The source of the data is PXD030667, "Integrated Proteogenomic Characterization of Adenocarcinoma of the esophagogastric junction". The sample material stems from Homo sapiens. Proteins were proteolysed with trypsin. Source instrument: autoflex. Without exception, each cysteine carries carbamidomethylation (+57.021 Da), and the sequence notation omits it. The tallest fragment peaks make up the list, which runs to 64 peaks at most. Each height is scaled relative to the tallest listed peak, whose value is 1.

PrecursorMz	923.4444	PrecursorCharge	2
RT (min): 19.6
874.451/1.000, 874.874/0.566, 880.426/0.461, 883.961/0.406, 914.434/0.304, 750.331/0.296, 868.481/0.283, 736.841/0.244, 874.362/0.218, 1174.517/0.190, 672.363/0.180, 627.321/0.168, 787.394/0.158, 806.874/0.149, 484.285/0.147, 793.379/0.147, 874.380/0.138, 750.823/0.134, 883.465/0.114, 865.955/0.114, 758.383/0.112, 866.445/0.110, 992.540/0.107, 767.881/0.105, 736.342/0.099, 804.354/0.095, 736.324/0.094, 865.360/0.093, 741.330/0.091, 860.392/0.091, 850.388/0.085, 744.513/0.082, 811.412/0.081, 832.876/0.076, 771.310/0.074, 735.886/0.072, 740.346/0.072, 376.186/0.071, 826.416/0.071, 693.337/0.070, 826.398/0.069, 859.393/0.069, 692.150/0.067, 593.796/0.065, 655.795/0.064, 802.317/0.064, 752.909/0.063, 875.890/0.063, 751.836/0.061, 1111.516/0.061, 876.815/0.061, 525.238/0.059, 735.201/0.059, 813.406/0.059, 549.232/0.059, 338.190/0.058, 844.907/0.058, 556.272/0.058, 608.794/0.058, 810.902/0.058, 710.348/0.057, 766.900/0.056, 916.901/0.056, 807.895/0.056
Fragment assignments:
- y_4, 484.285
- y_6 +TS, 672.363
- y_8 +PV, 868.481
- y_14++, 787.394
- b_6, 627.321
- b_11, 1174.517
- b_14++ +TSH, 750.331
- b_15++ +I, 806.874
- b_16++ +S, 850.388
- b_9-H3PO4, 880.426
- b_14-H2O++, 741.330
- precursor-H3PO4++, 874.451
- precursor-H2O++, 914.434
Best hit: SANPTRPSS(ph)PVTSHISK
P(correct): 0.95
Other possibilities: SANPTRPS(ph)SPVTSHISK, probability 0.05
Modifications: phosphorylation on S9; Chemical formula: C74H125N24O29P; Monoisotopic mass: 1844.8782 Da; Precursor mass error: -2.1 ppm; Explained intensity: 41%; Source protein: Ubiquitin carboxyl-terminal hydrolase BAP1 (BAP1, Q92560); Taxon: Homo sapiens; Observed mass: 1844.874 Da